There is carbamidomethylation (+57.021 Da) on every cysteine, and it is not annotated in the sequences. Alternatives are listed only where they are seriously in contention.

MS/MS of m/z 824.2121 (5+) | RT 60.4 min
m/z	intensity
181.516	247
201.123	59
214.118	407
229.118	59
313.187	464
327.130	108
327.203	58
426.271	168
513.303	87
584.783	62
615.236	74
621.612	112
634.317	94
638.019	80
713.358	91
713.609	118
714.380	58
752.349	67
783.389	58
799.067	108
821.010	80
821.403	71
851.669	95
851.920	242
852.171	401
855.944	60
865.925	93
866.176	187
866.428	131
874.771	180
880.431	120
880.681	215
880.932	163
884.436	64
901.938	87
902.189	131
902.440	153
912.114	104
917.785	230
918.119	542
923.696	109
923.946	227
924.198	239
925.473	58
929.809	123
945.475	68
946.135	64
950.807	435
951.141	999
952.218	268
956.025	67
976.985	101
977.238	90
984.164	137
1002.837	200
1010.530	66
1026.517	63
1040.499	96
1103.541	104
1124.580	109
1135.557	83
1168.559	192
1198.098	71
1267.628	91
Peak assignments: 783.389 y_6; 884.436 y_7 +T; 855.944 y_14^2+; 874.771 y_22^3+; 917.785 y_23^3+ +E; 950.807 y_24^3+ +V; 1002.837 y_26^3+ +GV; 1026.517 y_27^3+ +A; 214.118 b_2 +VN; 313.187 b_3 +V; 426.271 b_4 +L; 513.303 b_5 +S; 714.380 b_8 +SGG; 925.473 b_11 +PGG; 1040.499 b_12 +D; 1168.559 b_14 +AG; 1267.628 b_15 +V; 866.428 y_7-H2O; 327.130 int(PGGD); 327.203 int(NVL); 918.119 y_23^3+ M+1; 951.141 y_24^3+ M+1
Proposed sequence: VNVLSSGGPGGDAGVVEDLM[+15.9949]TQVAHLKDELEVTHAHYQK (high, 90%)
Modifications: oxidation on M20
Chemical formula: C177H282N50O61S
Calculated mass: 4116.0222 Da
Bond coverage: 15 of 38
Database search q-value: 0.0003
Protein: Kinesin motor domain-containing protein (CHLRE_12g546100v5, A0A2K3D6I6)
Protein positions: 425-463
Taxon: Chlamydomonas reinhardtii
Order not fixed by the main ion series: V1-N2, S6-G8, P9-G11, D18-H25, L26-V32, H34-K39

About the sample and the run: Organism of origin: Chlamydomonas reinhardtii. Deciliated cilia cross-linked in situ with 1 mM DSSO, acetone precipitated, reduced, alkylated, digested with trypsin/LysC, C18 desalted, fractionated by Superdex 30 size exclusion chromatography; Orbitrap Eclipse LC-MS with FAIMS at several compensation voltages. Recorded for this sample: strain: CC-4422 (dhc1b-3, mt+); genotype: dhc1b-3 temperature-sensitive dynein-2 heavy chain mutant; material: cilia; treatment: 34 °C for 10 hours, in situ DSSO cross-linking; medium: Tris-acetate-phosphate (TAP); extract: DSSO cross-linked peptides, size exclusion chromatography fraction; fraction: SEC B2. The peptides come from proteins digested with trypsin. The measurements were made on Orbitrap Eclipse.